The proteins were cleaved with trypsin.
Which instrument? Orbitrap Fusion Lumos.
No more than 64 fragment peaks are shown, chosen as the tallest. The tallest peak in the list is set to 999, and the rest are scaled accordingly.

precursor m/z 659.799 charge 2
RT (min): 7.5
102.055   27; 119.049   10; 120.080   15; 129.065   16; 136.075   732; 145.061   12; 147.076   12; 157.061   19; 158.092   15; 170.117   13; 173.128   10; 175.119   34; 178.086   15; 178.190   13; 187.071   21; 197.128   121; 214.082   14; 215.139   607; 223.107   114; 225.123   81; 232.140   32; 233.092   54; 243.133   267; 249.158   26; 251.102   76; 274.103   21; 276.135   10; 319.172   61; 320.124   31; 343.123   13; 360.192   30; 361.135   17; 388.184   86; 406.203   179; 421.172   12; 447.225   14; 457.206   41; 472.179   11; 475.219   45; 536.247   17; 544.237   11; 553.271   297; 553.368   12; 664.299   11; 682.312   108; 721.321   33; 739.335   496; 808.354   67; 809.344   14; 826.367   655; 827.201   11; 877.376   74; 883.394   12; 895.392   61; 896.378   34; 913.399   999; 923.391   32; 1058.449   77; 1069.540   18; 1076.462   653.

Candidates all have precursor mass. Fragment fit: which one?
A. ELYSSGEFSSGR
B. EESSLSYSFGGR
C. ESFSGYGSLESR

Final answer: A, ELYSSGEFSSGR. Per candidate, the matched b and y ions number 11 for A, 2 for B and 2 for C.

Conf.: high
Fragment annotation: 102.055: a1 | 120.080: imm(F) | 136.075: imm(Y) | 145.061: int SG | 158.092: y1-NH3 | 175.119: y1 | 187.071: int GE | 215.139: a2 | 223.107: int YS-CO | 225.123: b2-H2O | 232.140: y2 | 233.092: int YS-H2O | 243.133: b2 | 251.102: int YS | 274.103: int SGE | 319.172: y3 | 361.135: int SSGE | 388.184: b3-H2O | 421.172: int SGEF | 457.206: y9^2 | 475.219: b4-H2O | 536.247: y5-NH3 | 553.271: y5 | 664.299: y6-H2O | 682.312: y6 | 721.321: y7-H2O | 739.335: y7 | 808.354: y8-H2O | 809.344: y8-NH3 | 826.367: y8 | 896.378: y9-NH3 | 913.399: b8 | 1058.449: y10-H2O | 1076.462: y10